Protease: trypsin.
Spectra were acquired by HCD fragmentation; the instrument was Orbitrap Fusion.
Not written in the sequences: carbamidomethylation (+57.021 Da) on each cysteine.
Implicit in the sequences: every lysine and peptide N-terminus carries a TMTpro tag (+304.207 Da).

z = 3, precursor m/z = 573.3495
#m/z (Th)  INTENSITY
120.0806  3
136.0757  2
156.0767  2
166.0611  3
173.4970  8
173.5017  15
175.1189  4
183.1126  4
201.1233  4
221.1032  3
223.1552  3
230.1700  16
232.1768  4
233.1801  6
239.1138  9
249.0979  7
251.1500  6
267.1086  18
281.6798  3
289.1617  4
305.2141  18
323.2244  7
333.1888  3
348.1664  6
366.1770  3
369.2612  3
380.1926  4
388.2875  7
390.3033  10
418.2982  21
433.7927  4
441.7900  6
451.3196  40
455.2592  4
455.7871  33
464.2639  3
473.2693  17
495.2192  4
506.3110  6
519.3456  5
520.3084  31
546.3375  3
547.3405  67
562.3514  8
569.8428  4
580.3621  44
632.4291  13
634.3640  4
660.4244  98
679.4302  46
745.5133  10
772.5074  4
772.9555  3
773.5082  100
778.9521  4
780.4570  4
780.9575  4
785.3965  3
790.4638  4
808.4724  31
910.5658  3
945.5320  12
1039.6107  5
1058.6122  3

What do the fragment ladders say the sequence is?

In neutral form, the 3+ precursor at m/z 573.3495 has a mass of 1717.027 Da.

y-ion ladder, read starting at the C-terminus, from H2O plus a proton (19.018):
y1 451.3196: +432.3018 = K(+304.21)
y2 580.3621: +129.0425 = E
y3 679.4302: +99.0681 = V
y4 808.4724: +129.0422 = E
y5 945.5320: +137.0596 = H
y6 1058.6122: +113.0802 = L/I
Gap from the last y ion to MH+: 659.42 = a stretch of undetermined residues

b series, N-terminal residue first, counted from a proton (1.007):
b1 418.2982: +417.2909 = L/I with the terminal +304.21
b2 547.3405: +129.0423 = E
b3 660.4244: +113.0839 = L/I
b4 773.5082: +113.0838 = L/I
b5 910.5658: +137.0576 = H
b6 1039.6107: +129.0449 = E
MH+ less water exceeds the last b ion by 660.41, corresponding to a stretch of undetermined residues

The match is the peptide LELLHEVEK. Its calculated mass is 1717.027 Da. The mass differences alone cannot distinguish L from I.

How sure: very high, 99%
Peak labels: internal LH-CO at 223.16, internal HE-CO at 239.11, internal HE-H2O at 249.10, internal LH at 251.15, internal HE at 267.11, y2-H2O 2+ at 281.68, intact tag at 305.21, internal HEV-H2O at 348.17, internal HEV at 366.18, internal LHE at 380.19, a1 at 390.30, b1 at 418.30, y1 at 451.32, b5 2+ at 455.79, y5-H2O 2+ at 464.26, y5 2+ at 473.27, internal HEVE at 495.22, a2 at 519.35, b6 2+ at 520.31, b2 at 547.34, y2-H2O at 562.35, b7 2+ at 569.84, y2 at 580.36, a3 at 632.43, b8 2+ at 634.36, b3 at 660.42, y3 at 679.43, a4 at 745.51, b4 at 773.51, y4-H2O at 790.46, y4 at 808.47, b5 at 910.57, y5 at 945.53, b6 at 1039.61, y6 at 1058.61